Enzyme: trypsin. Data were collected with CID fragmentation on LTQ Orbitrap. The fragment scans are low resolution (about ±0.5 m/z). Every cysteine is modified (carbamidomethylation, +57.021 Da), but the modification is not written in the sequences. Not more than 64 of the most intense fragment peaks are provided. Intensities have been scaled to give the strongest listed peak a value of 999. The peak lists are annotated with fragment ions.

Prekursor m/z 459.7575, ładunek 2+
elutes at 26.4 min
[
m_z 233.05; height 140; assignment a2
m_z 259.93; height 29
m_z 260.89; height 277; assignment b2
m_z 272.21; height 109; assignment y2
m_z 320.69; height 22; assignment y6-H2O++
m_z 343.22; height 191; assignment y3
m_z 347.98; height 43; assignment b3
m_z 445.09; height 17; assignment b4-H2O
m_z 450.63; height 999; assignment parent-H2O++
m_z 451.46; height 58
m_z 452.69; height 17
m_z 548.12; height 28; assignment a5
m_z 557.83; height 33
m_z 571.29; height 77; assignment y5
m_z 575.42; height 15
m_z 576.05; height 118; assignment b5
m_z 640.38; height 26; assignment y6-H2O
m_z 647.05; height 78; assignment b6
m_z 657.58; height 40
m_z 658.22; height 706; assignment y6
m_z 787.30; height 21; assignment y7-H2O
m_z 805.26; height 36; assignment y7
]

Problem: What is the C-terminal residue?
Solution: Arginine (R).

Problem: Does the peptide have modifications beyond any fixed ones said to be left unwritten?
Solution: No, there is none to report.

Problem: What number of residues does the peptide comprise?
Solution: It contains 8 residues.

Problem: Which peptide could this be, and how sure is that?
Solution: LFSDIAPR - confident

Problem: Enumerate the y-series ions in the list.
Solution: y2, y3, y5, y6 and y7.